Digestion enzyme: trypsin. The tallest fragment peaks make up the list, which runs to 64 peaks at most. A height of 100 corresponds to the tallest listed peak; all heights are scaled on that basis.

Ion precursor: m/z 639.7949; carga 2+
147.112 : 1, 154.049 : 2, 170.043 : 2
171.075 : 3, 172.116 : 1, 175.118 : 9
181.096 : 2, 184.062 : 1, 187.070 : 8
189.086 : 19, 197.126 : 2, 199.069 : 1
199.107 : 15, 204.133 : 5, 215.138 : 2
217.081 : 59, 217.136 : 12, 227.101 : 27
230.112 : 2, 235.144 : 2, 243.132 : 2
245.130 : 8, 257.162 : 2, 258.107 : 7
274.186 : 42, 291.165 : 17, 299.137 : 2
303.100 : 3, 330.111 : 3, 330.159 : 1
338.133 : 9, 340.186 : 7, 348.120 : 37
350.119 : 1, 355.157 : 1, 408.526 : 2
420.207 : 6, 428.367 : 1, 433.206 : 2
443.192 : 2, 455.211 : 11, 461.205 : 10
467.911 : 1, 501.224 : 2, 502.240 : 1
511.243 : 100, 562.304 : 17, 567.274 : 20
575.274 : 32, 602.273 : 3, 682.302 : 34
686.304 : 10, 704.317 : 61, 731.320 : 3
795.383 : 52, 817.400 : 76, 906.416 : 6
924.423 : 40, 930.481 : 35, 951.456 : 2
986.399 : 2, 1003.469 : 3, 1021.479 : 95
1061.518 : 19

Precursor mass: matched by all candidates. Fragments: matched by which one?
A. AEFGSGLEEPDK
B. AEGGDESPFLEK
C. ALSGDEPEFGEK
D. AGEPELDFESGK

Candidate D, AGEPELDFESGK.

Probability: 99%
Fragment annotation: {"147.112": "y1", "187.070": "internal GE", "189.086": "internal ES-28", "199.069": "internal ES-18", "199.107": "internal EP-28", "204.133": "y2", "215.138": "internal EL-28", "217.081": "internal ES", "227.101": "internal EP", "230.112": "a3", "243.132": "internal EL", "258.107": "b3", "291.165": "y3", "340.186": "internal PEL", "355.157": "b4", "420.207": "y4", "455.211": "internal PELD", "502.240": "y9-18(2+)", "511.243": "y9(2+)", "567.274": "y5", "682.302": "y6", "731.320": "internal PELDFE", "795.383": "y7", "906.416": "y8-18", "924.423": "y8", "1003.469": "y9-18", "1021.479": "y9"}